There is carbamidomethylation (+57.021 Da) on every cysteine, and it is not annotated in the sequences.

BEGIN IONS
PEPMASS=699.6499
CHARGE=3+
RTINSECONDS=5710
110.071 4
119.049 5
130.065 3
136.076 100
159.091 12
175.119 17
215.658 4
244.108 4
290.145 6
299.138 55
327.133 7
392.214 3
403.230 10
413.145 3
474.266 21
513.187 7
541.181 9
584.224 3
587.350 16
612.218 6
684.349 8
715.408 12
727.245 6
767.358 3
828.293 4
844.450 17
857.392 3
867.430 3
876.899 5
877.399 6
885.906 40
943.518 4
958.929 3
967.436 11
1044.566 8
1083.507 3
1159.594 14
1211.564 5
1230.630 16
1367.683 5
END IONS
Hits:
1. YYGGCEHADTVEQLAIDR (99%)
Mods: only the fixed ones
Formula: C89H133N25O32S
Calculated mass: 2095.9269 Da
Order taken from the database: G4-E6
What each peak is:
136.076,imm(Y)
299.138,a2
885.906,y16^2
474.266,y4
844.450,y7
175.119,y1
1230.630,y11
587.350,y5
1159.594,y10
715.408,y6
967.436,y17^2
403.230,y3
684.349,y12^2
1044.566,y9
327.133,b2
877.399,y16-NH3^2
290.145,y2
876.899,y16-H2O^2
1367.683,y12
943.518,y8
110.071,imm(H)
857.392,y15^2
958.929,y17-NH3^2

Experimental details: The sample: organism: microbial mat metagenome (Epsilon- and Gammaproteobacteria); material: filamentous microbial biofilm; setting: shallow-water marine gas vent, about 3 m depth; extract: total protein, Laemmli buffer and urea, in-gel trypsin digest; method: label-free nanoLC-MS/MS, C18, Q Exactive HF, data-dependent acquisition. Proteins were cut into peptides with trypsin.